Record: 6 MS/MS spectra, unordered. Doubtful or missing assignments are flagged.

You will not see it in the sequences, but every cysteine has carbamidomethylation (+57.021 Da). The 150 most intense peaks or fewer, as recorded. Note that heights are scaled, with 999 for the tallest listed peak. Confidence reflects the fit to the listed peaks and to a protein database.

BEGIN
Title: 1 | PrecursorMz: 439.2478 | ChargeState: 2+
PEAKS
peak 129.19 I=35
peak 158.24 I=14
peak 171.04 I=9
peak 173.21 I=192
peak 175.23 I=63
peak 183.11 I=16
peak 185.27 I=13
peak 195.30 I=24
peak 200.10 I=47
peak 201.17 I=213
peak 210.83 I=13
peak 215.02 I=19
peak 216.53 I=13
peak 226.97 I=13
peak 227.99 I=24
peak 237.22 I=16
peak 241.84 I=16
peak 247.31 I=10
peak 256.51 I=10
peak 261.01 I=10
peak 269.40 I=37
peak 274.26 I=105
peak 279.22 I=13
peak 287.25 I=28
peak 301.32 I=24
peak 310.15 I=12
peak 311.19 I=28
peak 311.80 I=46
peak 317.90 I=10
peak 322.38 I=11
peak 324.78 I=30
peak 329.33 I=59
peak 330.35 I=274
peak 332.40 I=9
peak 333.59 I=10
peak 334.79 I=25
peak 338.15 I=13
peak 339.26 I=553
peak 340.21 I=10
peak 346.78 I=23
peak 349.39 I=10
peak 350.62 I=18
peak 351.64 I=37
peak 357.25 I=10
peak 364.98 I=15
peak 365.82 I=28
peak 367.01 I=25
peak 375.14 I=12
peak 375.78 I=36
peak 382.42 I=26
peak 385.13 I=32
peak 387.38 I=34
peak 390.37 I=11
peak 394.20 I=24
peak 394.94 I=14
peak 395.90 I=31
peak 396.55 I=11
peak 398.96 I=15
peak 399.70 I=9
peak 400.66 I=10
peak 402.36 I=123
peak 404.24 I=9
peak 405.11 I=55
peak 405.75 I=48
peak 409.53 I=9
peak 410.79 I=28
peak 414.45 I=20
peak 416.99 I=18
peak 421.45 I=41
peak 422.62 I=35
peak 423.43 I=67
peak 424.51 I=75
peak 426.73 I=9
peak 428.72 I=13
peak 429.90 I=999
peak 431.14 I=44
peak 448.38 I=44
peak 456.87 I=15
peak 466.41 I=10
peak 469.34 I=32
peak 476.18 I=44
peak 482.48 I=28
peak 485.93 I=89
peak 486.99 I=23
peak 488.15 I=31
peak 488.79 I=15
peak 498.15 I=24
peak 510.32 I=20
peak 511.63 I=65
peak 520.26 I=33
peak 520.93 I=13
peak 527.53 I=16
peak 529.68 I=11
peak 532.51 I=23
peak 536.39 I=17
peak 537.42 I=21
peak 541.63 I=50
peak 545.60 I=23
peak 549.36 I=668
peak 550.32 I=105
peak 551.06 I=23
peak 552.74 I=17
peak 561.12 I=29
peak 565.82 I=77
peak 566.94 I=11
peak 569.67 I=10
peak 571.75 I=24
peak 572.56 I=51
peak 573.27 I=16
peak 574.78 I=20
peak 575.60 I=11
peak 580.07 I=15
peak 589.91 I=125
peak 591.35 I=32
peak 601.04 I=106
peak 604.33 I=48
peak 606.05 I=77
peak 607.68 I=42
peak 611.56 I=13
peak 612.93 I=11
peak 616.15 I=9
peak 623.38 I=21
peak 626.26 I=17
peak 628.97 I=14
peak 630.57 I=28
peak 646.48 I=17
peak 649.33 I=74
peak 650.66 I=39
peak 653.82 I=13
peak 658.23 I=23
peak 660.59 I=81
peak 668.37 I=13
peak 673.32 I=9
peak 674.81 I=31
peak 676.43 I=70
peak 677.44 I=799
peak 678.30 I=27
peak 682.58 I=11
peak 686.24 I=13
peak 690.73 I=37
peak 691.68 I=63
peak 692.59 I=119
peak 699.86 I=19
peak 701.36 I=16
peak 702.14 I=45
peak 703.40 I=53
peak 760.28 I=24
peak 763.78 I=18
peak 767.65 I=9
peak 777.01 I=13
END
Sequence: SLQFQVR
Posterior probability: 90%
Modifications: none | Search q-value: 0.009 | Measured neutral mass: 876.481 Da
Marked peaks:
429.90: prec-H2O++
677.44: y5+
549.36: y4+
339.26: y5++
201.17: b2+
173.21: a2+
402.36: y3+
550.32: y4+ iso1
274.26: y2+
175.23: y1+
329.33: b3+
703.40: b6+
604.33: b5+
311.19: b3-H2O+
678.30: y5+ iso1
301.32: a3+

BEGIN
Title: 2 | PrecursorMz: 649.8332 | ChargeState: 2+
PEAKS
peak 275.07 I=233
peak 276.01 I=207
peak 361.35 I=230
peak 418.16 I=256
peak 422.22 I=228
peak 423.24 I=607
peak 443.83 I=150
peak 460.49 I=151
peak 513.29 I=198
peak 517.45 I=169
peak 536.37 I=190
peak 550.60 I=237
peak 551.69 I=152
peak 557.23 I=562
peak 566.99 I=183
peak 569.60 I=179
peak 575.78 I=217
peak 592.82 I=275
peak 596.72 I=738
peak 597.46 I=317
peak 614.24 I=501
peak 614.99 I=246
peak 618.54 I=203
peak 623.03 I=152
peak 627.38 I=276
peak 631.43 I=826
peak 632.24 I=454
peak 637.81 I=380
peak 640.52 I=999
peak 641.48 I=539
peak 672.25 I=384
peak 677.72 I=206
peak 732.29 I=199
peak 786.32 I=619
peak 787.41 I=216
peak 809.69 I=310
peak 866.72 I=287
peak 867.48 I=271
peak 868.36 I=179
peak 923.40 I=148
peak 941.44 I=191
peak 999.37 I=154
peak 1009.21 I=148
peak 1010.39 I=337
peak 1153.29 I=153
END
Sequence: unidentified
Measured neutral mass: 1297.652 Da

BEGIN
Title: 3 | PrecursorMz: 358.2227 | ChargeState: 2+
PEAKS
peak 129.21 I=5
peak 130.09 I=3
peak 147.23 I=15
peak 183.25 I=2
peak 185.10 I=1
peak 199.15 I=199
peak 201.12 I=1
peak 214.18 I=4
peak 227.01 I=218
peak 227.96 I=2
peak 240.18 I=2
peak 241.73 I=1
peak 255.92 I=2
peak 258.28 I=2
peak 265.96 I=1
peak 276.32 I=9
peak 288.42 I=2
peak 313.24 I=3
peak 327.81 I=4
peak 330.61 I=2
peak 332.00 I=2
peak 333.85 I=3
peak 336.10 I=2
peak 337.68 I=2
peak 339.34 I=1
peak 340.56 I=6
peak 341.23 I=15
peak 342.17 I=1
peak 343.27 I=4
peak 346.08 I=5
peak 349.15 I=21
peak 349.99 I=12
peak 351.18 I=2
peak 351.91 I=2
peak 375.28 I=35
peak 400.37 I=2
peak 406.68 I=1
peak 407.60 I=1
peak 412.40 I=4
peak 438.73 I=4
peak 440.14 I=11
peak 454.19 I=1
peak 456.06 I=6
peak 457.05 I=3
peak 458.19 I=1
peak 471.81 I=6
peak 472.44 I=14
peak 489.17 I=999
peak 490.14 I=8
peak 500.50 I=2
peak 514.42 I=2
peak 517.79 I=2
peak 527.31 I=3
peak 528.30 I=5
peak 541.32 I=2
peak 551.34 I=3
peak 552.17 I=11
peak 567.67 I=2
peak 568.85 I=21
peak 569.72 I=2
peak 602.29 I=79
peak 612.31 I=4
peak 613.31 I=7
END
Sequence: LLGGVEK
Posterior probability: 90%
Modifications: none | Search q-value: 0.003 | Measured neutral mass: 714.431 Da
Marked peaks:
489.17: y5+
227.01: b2+
199.15: a2+
602.29: y6+
375.28: y3+
349.15: prec-H2O++
490.14: y5+ iso1

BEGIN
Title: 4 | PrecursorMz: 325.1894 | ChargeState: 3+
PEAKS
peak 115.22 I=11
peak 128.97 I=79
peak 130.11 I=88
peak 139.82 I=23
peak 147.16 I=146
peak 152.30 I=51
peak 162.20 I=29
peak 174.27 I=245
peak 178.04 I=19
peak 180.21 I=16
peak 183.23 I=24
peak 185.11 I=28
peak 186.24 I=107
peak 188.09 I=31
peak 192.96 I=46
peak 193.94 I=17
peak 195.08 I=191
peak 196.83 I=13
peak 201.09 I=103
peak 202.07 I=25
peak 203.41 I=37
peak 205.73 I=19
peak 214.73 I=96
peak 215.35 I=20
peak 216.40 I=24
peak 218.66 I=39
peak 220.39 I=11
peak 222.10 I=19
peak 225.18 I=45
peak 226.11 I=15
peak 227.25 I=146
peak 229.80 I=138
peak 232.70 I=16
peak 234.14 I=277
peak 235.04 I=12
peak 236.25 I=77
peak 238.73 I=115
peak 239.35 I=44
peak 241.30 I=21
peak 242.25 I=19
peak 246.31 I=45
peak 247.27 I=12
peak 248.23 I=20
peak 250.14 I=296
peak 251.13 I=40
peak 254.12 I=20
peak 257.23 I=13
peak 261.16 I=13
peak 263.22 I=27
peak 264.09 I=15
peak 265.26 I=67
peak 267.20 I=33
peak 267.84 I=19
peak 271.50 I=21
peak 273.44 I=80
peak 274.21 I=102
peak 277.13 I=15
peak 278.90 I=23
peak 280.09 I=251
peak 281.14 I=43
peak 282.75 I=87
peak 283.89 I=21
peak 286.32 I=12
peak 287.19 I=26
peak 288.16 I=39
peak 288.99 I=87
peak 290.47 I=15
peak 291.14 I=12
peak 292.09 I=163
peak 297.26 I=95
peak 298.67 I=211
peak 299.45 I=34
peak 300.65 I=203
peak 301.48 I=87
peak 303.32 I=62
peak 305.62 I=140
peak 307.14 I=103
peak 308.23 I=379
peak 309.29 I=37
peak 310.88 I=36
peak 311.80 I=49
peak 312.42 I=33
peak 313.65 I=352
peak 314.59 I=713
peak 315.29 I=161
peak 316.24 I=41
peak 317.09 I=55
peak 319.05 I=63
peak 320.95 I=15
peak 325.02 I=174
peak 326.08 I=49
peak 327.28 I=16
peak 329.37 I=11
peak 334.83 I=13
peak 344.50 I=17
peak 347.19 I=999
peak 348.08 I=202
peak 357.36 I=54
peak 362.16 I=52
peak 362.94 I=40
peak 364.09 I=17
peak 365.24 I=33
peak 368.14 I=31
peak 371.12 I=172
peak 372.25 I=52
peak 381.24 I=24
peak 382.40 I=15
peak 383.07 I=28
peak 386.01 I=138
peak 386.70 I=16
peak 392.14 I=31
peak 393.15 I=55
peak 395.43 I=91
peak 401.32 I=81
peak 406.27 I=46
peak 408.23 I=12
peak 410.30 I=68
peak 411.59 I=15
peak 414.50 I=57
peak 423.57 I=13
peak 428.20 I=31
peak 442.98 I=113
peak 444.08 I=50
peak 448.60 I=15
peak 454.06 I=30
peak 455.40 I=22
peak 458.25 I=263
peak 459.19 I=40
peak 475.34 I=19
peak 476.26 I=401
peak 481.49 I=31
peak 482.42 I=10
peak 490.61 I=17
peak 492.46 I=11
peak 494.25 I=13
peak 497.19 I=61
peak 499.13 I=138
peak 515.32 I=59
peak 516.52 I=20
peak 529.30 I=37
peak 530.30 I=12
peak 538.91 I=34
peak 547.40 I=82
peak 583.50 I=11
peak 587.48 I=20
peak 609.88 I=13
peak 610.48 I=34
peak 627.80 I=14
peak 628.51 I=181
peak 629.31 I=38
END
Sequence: EMLRPLSK
Posterior probability: 35%
Other contenders: RGSVPETVK at M+1 (20%); something unlisted (45%)
Measured neutral mass: 972.546 Da
Marked peaks (first sequence):
347.19: y3+
314.59: b5++
234.14: y2+
174.27: y3++
300.65: y5++
147.16: y1+
130.11: y1-NH3+

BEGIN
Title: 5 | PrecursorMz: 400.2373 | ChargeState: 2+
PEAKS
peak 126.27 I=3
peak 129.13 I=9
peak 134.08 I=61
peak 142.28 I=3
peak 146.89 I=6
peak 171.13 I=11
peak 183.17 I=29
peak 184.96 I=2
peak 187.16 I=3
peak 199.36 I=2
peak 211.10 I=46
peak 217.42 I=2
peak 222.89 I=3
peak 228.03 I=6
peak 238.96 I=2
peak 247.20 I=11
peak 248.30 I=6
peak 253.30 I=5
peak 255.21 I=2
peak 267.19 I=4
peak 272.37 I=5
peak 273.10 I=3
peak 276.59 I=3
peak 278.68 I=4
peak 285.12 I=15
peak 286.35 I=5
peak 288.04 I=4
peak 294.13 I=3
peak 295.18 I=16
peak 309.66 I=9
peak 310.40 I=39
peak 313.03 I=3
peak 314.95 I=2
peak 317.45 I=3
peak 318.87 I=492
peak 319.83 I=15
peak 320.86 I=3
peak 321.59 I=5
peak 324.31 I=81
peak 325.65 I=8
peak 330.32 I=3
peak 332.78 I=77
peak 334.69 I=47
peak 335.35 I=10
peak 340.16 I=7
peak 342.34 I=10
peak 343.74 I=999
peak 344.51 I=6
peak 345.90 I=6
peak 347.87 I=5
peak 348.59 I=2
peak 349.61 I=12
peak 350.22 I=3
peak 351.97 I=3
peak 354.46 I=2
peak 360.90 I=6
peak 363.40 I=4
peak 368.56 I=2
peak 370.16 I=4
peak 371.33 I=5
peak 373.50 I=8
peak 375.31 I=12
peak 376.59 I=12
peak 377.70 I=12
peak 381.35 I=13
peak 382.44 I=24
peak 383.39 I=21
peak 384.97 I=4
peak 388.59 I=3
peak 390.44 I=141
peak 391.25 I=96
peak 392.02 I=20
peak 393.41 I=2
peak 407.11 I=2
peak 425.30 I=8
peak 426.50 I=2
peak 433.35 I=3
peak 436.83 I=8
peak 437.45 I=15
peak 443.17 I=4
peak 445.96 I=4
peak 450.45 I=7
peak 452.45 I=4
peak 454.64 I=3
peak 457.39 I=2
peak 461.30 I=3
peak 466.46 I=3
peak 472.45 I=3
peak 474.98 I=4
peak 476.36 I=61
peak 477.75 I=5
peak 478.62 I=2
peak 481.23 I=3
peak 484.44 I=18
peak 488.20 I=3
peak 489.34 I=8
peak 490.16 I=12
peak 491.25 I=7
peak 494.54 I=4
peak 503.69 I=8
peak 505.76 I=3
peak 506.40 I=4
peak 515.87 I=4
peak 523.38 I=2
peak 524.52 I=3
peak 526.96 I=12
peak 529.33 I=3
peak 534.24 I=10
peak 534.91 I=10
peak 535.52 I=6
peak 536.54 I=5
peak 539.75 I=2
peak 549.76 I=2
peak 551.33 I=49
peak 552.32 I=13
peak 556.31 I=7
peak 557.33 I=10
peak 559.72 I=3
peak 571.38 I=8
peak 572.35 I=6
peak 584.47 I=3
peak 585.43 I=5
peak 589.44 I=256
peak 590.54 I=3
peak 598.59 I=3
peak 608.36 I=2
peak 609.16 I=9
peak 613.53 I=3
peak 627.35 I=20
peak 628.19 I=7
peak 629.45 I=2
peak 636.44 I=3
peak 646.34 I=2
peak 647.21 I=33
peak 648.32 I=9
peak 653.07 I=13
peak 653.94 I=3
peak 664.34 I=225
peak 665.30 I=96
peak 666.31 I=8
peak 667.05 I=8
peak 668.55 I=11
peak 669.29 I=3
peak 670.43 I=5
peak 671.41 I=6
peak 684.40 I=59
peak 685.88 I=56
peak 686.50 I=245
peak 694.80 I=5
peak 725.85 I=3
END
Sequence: IPLTNNK
Posterior probability: 80%
Other contenders: something unlisted (20%)
Measured neutral mass: 798.460 Da
Marked peaks:
343.74: y6++
589.44: y5+
686.50: y6+
324.31: b3+
476.36: y4+
211.10: b2+
183.17: a2+
590.54: y5+ iso1

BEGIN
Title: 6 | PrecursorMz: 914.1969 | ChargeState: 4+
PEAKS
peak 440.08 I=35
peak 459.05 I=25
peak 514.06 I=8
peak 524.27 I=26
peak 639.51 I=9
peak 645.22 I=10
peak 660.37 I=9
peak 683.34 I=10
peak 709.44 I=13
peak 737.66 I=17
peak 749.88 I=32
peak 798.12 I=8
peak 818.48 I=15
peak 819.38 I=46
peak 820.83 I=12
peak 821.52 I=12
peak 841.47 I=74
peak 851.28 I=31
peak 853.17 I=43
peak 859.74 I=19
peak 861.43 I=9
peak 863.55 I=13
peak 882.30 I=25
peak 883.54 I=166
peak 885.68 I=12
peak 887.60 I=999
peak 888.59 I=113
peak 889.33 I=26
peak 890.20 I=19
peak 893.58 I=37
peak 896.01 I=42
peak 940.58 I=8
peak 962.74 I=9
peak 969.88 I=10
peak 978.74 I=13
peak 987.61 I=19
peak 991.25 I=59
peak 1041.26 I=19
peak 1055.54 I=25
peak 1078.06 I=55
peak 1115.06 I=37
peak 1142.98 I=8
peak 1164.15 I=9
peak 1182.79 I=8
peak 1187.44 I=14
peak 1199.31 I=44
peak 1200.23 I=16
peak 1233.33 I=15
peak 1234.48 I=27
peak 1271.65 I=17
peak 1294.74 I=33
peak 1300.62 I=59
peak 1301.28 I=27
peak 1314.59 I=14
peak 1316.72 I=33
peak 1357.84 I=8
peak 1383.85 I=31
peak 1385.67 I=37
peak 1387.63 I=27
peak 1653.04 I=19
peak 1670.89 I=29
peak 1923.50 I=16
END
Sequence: unidentified
Measured neutral mass: 3652.758 Da

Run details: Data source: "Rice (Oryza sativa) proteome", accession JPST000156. Species of origin: Oryza sativa. The peptides result from digestion with trypsin. The instrument was LTQ Orbitrap. Low-resolution MS/MS; allow 0.5 m/z on fragment masses.